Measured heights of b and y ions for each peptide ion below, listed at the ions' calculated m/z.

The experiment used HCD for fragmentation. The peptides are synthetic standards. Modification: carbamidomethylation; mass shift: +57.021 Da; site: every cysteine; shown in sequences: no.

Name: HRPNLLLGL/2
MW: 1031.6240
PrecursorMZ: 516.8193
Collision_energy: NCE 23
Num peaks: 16
132.102 6 y1
189.123 19 y2
294.167 13 b2
302.207 18 y3
309.677 7 b5 2+
366.219 53 b6 2+
415.292 3 y4
422.761 100 b7 2+
451.272 52 b8 2+
505.263 1 b4
618.347 13 b5
731.431 52 b6
739.471 11 y7
844.515 28 b7
895.572 2 y8
901.537 9 b8

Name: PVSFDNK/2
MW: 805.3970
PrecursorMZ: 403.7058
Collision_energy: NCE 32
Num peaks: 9
147.113 58 y1
197.128 76 b2
261.156 94 y2
284.160 21 b3
376.183 39 y3
523.251 24 y4
546.256 6 b5
610.283 100 y5
709.352 46 y6

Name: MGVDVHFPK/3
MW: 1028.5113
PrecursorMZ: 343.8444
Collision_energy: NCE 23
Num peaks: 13
147.113 14 y1
189.069 6 b2
244.166 22 y2
264.650 9 y4 2+
314.184 30 y5 2+
371.698 22 y6 2+
391.234 28 y3
403.165 5 b4
421.232 14 y7 2+
449.743 100 y8 2+
528.293 22 y4
627.361 13 y5
742.388 73 y6

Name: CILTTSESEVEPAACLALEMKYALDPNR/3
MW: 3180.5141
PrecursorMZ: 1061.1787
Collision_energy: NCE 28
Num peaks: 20
175.119 28 y1
274.122 80 b2
386.215 100 y3
387.206 37 b3
488.254 11 b4
501.242 10 y4
614.326 8 y5
685.363 15 y6
847.424 10 y14 2+
848.426 17 y7
966.987 28 y17 2+
1031.508 21 y18 2+
1081.043 8 y19 2+
1107.562 16 y9
1145.564 10 y20 2+
1297.117 11 y23 2+
1347.641 11 y24 2+
1349.688 14 y11
1693.840 7 y14
1932.967 7 y17